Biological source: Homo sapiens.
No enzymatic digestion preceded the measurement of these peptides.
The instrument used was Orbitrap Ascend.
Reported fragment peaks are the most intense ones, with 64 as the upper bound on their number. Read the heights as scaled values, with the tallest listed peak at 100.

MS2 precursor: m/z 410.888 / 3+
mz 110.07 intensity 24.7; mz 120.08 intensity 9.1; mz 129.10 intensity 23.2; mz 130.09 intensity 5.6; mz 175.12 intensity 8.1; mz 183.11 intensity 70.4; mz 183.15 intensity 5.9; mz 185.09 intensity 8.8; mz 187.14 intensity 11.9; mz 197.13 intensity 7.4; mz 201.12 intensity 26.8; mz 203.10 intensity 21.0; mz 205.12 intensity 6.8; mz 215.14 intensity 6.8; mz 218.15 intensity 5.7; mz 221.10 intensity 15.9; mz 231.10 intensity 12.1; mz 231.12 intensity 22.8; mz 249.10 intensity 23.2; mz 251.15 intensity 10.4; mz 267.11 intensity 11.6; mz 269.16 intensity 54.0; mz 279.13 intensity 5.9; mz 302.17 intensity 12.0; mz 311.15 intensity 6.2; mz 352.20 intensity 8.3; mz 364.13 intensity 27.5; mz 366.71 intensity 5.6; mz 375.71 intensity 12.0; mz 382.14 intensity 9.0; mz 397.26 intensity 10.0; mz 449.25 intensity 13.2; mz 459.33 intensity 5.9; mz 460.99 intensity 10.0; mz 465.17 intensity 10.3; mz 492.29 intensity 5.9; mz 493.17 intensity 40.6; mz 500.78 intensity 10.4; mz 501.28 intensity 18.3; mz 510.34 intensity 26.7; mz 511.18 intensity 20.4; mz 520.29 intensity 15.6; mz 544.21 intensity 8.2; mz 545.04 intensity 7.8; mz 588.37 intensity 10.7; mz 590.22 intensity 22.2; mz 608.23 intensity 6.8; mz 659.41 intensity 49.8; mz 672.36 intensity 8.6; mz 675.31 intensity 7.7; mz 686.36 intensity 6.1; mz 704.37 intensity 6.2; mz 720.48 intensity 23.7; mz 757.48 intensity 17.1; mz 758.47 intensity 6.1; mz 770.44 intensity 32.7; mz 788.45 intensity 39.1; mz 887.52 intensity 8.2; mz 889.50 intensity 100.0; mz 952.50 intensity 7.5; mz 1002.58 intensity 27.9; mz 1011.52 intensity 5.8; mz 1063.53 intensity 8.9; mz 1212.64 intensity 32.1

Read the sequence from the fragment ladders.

With m/z 410.888 and charge 3+, the precursor has a neutral mass of 1229.642 Da.

y ions read from the C-terminal end; the starting point is water plus a proton (19.018):
y2 269.16: +250.14 = tentatively H + L/I, order unknown
y3 397.26: +128.10 = K
y4 510.34: +113.08 = L/I
y6 720.48: +210.14 = tentatively L/I + P, order unknown
Last y ion to whole peptide (MH+): 510.17 = a gap (residues unknown)

In the b series, reading runs from the N-terminus and begins at a proton (1.007):
b2 267.11: +266.10 = tentatively E + H, order unknown
b3 382.14: +115.03 = D
b4 511.18: +129.04 = E
b5 608.23: +97.05 = P

Joining the ladders at b 608.23 and y 510.34: 113.09 = L/I

Combined: [gap 266.10]DEPLLK[gap 250.14]. These steps give only the mass of each gap. L = Leu or Ile.

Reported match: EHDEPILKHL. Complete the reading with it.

EH accounts for the 266.10 gap (calc. 266.102).
HL accounts for the 250.14 gap (calc. 250.143).
Total: 1229.640 Da calculated, 1229.642 Da from the precursor.

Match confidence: confident, 99%
Explained peaks:
mz,ion
269.16,y2
397.26,y3
510.34,y4
720.48,y6
267.11,b2
382.14,b3
511.18,b4
608.23,b5
251.15,y2-H2O
249.10,b2-H2O
364.13,b3-H2O
493.17,b4-H2O
590.22,b5-H2O
110.07,H immonium
Looks chimeric with: EVITEAEKIAK, 3+, precursor 410.90. Ions: y2 218.15, y4 459.33, y5 588.37, y6 659.41, y7 788.45, y8 889.50, y9 1002.58